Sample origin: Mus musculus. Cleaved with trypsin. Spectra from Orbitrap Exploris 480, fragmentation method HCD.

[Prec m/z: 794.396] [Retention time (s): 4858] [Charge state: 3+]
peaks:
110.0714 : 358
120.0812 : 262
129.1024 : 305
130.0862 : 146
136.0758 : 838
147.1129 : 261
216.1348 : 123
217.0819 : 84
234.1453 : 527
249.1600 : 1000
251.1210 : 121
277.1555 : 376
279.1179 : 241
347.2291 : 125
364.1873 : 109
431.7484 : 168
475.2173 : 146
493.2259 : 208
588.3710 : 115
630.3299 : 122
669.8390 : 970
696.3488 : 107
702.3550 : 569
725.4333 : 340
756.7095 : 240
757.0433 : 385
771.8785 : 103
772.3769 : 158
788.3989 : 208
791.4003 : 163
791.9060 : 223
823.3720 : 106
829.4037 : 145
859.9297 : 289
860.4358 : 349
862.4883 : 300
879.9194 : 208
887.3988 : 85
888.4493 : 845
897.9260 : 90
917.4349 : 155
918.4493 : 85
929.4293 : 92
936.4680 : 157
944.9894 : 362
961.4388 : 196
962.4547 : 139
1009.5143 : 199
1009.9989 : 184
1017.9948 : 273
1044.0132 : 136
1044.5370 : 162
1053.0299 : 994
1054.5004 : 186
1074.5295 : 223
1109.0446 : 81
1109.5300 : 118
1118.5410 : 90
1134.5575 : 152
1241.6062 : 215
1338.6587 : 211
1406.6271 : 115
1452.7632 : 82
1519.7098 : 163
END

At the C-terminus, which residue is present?
Lysine, i.e. K.

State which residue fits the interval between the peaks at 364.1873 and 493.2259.
The match is glutamate (E): gap 129.0386, residue mass 129.0426.

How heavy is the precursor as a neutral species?
Computed: 2380.166 Da. Method: (m/z − 1.00728) × 3.

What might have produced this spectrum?
LYSEIGHEEFSNIHHQLISK
Chance of being right: 0.90

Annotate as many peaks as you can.
110.0714 → imm. H
120.0812 → imm. F
129.1024 → y1-H2O
130.0862 → y1-NH3
136.0758 → imm. Y
147.1129 → y1
216.1348 → y2-H2O
217.0819 → int. SE
234.1453 → y2
249.1600 → a2
277.1555 → b2
347.2291 → y3
364.1873 → b3
431.7484 → y7(2+)
475.2173 → b4-H2O
493.2259 → b4
588.3710 → y5
702.3550 → y18(3+)
725.4333 → y6
756.7095 → y19(3+)
757.0433 → y19(3+) M+1
788.3989 → p-H2O(3+)
791.4003 → y13(2+)
791.9060 → y13(2+) M+1
859.9297 → y14(2+)
860.4358 → y14(2+) M+1
862.4883 → y7
888.4493 → y15(2+)
929.4293 → b8
936.4680 → y16-NH3(2+)
944.9894 → y16(2+)
961.4388 → b16(2+)
1009.5143 → y17(2+)
1017.9948 → b17(2+)
1044.0132 → y18-H2O(2+)
1053.0299 → y18(2+)
1074.5295 → b18(2+)
1109.0446 → b19-H2O(2+)
1109.5300 → b19-NH3(2+)
1134.5575 → y19(2+)
1406.6271 → b12
1452.7632 → y12
1519.7098 → b13